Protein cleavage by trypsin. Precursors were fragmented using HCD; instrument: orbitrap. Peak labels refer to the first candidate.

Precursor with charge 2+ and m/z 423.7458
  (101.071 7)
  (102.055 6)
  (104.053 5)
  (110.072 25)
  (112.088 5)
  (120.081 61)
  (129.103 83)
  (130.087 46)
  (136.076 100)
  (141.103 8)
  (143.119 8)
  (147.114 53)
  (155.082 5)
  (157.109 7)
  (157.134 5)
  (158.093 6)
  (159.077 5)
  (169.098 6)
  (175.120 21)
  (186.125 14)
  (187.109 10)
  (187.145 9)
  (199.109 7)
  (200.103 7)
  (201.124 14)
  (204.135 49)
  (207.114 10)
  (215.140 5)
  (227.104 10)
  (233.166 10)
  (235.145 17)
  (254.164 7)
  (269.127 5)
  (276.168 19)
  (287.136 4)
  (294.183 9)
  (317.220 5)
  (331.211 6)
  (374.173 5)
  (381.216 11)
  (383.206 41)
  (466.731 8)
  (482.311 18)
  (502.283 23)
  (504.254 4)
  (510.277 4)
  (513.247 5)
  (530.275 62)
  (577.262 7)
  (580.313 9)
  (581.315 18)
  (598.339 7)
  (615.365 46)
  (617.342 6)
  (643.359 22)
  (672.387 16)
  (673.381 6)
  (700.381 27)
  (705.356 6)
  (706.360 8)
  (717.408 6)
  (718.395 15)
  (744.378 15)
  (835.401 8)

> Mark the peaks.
{"y1": 147.11, "y2": 204.14, "y3": 317.22, "b2": 254.16, "b3": 383.21, "b4": 530.28, "b5": 643.36, "b6": 700.38, "y1-18": 129.10, "y1-17": 130.09, "y2-18": 186.13, "y2-17": 187.11, "b4-17": 513.25, "a4": 502.28, "a5": 615.37, "a6": 672.39, "internal-PEF": 374.17, "E immonium": 102.06, "R-17 immonium": 112.09, "F immonium": 120.08}

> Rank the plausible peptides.
RPEFLGK 0.98

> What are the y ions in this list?
y1, y2 and y3.

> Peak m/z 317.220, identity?
m/z 317.220 is y3: the last 3 residues (LGK), charge 1+.

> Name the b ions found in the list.
b2, b3, b4, b5 and b6.

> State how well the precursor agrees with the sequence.
Error in ppm: +1.3 (calculated m/z 423.7452).